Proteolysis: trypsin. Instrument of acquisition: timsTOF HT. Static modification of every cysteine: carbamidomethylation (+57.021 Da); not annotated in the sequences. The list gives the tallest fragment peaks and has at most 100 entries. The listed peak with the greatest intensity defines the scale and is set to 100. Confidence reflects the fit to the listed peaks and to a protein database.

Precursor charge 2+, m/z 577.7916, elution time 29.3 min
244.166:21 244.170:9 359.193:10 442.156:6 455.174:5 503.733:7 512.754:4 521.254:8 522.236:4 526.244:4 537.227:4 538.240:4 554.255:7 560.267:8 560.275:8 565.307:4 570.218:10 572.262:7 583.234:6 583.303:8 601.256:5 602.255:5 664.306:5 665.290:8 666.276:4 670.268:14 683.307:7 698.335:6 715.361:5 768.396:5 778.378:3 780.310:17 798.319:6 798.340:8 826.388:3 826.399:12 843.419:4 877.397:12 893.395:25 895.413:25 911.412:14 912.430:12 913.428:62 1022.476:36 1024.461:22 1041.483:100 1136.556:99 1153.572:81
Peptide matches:
  IQSQDQ(-17.03)IDPK, probability 0.60
  IQSQ(-17.03)DQIDPK, probability 0.10
Observed mass: 1153.569 Da
Ions assigned for the first candidate:
244.166,y2
359.193,y3
442.156,int(SQDQ(-17.03))
521.254,y9++
554.255,b5-H2O
565.307,y5-H2O
572.262,b5
583.303,y5
665.290,b6-H2O
666.276,b6-NH3
683.307,b6
698.335,y6
778.378,b7-H2O
826.399,y7
893.395,b8-H2O
895.413,y8-H2O
911.412,b8
913.428,y8
1024.461,y9-NH3
1041.483,y9